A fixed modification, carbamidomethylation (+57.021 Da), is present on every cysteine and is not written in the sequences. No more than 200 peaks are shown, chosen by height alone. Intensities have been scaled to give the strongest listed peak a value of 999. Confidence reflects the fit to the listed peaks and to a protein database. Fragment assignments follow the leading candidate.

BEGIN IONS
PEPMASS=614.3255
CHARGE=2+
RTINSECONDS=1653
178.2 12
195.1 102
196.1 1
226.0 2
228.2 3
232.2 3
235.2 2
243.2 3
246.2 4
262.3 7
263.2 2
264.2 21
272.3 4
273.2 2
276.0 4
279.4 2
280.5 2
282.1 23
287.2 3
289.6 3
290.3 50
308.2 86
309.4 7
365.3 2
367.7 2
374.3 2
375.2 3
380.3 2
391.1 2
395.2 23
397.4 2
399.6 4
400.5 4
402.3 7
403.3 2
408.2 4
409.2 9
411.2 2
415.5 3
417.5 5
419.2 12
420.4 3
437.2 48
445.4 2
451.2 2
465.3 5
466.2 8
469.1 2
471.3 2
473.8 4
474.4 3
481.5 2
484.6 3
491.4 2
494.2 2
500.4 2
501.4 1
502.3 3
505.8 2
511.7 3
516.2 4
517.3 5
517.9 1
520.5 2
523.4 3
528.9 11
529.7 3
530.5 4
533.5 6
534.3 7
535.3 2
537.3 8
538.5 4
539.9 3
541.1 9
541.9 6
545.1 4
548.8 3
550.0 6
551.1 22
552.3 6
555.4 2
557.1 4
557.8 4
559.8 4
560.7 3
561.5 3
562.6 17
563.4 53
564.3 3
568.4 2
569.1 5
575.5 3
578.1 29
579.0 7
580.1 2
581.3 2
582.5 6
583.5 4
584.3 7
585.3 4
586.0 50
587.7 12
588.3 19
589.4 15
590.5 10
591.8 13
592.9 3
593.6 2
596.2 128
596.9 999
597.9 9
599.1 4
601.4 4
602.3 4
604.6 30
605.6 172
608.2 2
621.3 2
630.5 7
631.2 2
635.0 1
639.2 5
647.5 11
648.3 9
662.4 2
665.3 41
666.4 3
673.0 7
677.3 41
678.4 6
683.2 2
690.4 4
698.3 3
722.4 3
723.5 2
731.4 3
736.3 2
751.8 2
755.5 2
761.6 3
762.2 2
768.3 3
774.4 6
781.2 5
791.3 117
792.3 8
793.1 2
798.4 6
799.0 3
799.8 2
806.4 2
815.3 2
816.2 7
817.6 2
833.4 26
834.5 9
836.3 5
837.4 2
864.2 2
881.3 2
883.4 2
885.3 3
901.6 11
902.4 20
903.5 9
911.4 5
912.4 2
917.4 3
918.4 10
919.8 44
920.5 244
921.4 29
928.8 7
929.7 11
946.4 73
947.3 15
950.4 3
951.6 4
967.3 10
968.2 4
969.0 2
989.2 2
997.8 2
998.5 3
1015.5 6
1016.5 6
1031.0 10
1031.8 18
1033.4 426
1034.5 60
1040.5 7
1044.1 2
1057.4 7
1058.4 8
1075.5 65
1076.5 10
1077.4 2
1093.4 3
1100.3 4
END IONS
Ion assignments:
mz,ion
282.1,y2 +EK[+6.0201]
395.2,y3 +L
563.4,y5 +PA
677.3,y6 +N
791.3,y7 +N
920.5,y8 +E
1033.4,y9 +L
586.0,y10^2 +H
195.1,b2 +GH
308.2,b3 +L
437.2,b4 +E
551.1,b5 +N
665.3,b6 +N
833.4,b8 +PA
946.4,b9 +L
1075.5,b10 +E
264.2,y2-H2O
552.3,b5 iso1
564.3,y5 iso1
666.4,b6 iso1
678.4,y6 iso1
792.3,y7 iso1
834.5,b8 iso1
921.4,y8 iso1
947.3,b9 iso1
1034.5,y9 iso1
1076.5,b10 iso1
Rank 1: GHLENNPALEK[+6.0201]
Match probability: 99%
Competing matches: none close
Modified residues: a heavy SILAC label on K11
Precursor mass error: +1.1 ppm
Explained intensity: 42%
Protein's organism: Mus musculus

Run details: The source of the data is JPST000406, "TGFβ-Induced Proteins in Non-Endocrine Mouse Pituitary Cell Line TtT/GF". In terms of species, the sample is from Mus musculus. TtT/GF cells SILAC-labelled (light Arg/Lys vs 13C6 Arg/Lys); vehicle (light) mixed with TGFβ or SB431542 (heavy) samples; proteins fractionated into about 24 fractions; LC-MS/MS on LTQ Orbitrap. Experimental condition: strain: TtT/GF; material: cultured cells; silac mix: vehicle (light) and TGFβ (heavy); fraction: fraction 9. The peptides result from digestion with trypsin. Run on LTQ Orbitrap. Fragment tolerance: 0.5 m/z.